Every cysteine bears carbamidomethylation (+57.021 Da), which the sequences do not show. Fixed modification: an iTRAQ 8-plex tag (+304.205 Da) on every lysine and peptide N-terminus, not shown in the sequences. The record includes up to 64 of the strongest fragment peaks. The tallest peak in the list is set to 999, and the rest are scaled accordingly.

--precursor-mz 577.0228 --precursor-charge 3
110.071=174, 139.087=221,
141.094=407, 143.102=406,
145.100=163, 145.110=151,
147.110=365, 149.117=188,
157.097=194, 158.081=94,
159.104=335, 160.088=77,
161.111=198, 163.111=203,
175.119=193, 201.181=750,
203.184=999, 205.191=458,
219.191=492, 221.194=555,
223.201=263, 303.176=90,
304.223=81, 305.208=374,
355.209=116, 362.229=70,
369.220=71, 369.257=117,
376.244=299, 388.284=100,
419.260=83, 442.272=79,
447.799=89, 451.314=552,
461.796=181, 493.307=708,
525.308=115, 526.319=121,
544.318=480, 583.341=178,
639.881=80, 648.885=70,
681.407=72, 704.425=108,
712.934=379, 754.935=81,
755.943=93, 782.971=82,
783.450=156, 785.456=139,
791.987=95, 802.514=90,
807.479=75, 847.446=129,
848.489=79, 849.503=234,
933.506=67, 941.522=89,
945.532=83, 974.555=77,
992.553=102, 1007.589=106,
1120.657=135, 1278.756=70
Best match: KGQENLK, 85%
Mods: only the fixed ones
Chemical formula: C55[13C]21H133N20[15N]3O21
Calculated mass: 1728.0662 Da
Observed mass: 1728.047 Da
Fragment matches:
* 305.208 = tag ion
* 369.257 = b1^2+
* 451.314 = y1
* 461.796 = b3^2+
* 526.319 = b4^2+
* 583.341 = b5^2+
* 639.881 = b6^2+
* 807.479 = y4
* 974.555 = y6-H2O
* 992.553 = y6
* 1278.756 = b6

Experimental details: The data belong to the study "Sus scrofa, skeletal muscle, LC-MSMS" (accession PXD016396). The material is from Sus scrofa domesticus. Muscle lysed in SDS/urea buffer with PMSF, reduced with TCEP, alkylated with iodoacetamide, trypsin digested, iTRAQ 8-plex labelled, pooled and fractionated; nano-LC-MS/MS on an Orbitrap instrument. Sample conditions: run type: fraction series; strain: Duroc x Landrace x Large White crossbred; material: longissimus dorsi skeletal muscle; multiplexed diets: control (1.31% lysine), lysine deficiency (0.83% lysine), lysine rescue, pooled reference; fraction: 10. The proteins underwent trypsin digestion. Instrument: Orbitrap Fusion; fragmentation: HCD.